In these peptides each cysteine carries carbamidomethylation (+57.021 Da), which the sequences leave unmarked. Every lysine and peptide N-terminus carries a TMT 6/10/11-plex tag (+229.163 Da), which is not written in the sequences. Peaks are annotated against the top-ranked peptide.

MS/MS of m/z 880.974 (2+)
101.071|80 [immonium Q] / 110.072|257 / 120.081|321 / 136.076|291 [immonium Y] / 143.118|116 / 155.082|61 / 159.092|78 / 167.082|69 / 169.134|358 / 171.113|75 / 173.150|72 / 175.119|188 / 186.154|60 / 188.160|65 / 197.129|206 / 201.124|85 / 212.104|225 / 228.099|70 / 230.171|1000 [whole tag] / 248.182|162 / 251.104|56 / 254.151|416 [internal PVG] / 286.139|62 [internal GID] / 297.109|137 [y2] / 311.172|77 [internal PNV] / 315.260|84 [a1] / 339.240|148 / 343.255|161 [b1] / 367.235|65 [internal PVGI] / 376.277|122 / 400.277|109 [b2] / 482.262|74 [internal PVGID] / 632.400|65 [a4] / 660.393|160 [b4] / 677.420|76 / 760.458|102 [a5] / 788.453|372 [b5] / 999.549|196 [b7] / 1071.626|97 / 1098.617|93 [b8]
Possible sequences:
- IGPYQPNVPVGIDY, near certain
Formula: C80[13C]4H126N17[15N]O23
Theoretical neutral mass: 1759.9348 Da
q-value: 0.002
Protein: Matrin-3 (MATR3, P43243)
Taxon: Homo sapiens
Order not shown by the fragments: P3-Y4, P6-N7, P9-I12, D13-Y14

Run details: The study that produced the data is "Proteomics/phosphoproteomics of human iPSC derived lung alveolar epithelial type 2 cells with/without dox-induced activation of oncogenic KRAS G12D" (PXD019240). The origin of the sample is Homo sapiens. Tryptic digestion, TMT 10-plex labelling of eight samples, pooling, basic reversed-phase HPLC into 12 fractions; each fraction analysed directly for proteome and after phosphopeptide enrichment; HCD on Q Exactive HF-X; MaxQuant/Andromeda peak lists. Conditions of this sample: strain: iPSC line with NKX2-1 GFP and SFTPC tdTomato reporters; material: iPSC-derived alveolar epithelial type 2 cells; genotype: doxycycline-inducible KRAS G12D in AAVS1; extract: whole proteome; tmt mix: doxycycline vs vehicle. Enzymatic digestion was performed using trypsin. Run on Q Exactive HF-X. Note that fragments of known charge are reported as if singly charged.